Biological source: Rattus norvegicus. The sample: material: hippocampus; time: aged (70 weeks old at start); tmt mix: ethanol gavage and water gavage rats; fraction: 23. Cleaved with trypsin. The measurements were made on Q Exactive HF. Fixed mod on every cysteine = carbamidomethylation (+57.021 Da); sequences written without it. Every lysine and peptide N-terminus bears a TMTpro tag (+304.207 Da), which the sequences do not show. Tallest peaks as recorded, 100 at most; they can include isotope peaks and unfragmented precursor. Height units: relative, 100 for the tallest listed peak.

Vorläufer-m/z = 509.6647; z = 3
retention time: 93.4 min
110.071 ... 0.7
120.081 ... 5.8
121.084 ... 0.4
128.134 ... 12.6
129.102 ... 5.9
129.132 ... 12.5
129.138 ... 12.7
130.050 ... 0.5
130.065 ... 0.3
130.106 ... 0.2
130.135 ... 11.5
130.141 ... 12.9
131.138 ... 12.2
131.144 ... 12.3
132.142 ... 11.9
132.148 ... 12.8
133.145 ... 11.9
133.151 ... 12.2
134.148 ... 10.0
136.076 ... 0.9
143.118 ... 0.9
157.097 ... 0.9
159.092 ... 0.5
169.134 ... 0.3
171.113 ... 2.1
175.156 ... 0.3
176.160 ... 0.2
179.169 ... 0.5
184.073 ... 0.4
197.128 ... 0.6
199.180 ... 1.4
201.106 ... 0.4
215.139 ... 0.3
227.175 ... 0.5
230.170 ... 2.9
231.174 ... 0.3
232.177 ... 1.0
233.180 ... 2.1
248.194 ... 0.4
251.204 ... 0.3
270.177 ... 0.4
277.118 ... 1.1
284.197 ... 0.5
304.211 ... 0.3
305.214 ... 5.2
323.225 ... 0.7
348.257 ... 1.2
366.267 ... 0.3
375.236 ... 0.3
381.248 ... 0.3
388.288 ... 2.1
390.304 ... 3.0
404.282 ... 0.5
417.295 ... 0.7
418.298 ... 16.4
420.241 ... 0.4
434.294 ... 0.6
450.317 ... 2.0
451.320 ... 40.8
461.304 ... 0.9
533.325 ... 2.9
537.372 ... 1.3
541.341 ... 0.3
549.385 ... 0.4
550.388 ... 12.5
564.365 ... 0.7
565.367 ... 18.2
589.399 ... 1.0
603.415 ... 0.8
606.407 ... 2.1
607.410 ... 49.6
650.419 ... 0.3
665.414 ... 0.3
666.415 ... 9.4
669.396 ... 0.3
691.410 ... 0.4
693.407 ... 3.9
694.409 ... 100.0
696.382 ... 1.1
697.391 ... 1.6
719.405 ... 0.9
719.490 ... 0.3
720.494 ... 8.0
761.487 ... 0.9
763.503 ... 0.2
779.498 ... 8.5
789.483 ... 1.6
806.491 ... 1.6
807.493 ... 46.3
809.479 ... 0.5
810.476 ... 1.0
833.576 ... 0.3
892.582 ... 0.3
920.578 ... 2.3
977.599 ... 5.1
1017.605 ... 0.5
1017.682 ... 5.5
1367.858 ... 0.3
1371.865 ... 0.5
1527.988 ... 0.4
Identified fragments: 694.409 = b3 | 607.410 = y3 | 807.493 = b4 | 451.320 = y1 | 565.367 = b2 | 418.298 = b1 | 130.141 = tag reporter | 132.148 = tag reporter | 129.138 = tag reporter | 128.134 = tag reporter | 550.388 = y2 | 129.132 = tag reporter | 131.144 = tag reporter | 131.138 = tag reporter | 133.151 = tag reporter | 133.145 = tag reporter | 132.142 = tag reporter | 130.135 = tag reporter | 134.148 = tag reporter | 666.415 = a3 | 779.498 = a4 | 720.494 = y4 | 129.102 = GV-CO internal | 120.081 = imm. F | 305.214 = whole tag | 977.599 = b6 | 390.304 = a1 | 920.578 = b5 | 171.113 = IG internal | 789.483 = b4-H2O | 199.180 = II-CO internal | 537.372 = a2 | 277.118 = FE internal | 589.399 = y3-H2O | 157.097 = GV internal | 143.118 = IG-CO internal | 417.295 = y5++ | 434.294 = y1-NH3 | 227.175 = II internal | 284.197 = IIG internal | 121.084 = imm. F isotope | 892.582 = a5 | 833.576 = y5 | 304.211 = y3++
Proposed sequence: LFEIIGVK
Assignment confidence: very high, 99%
Close rivals: none in contention
Calculated monoisotopic mass: 1525.9729 Da | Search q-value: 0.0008 | Species: Rattus norvegicus | Observed mass: 1525.972 Da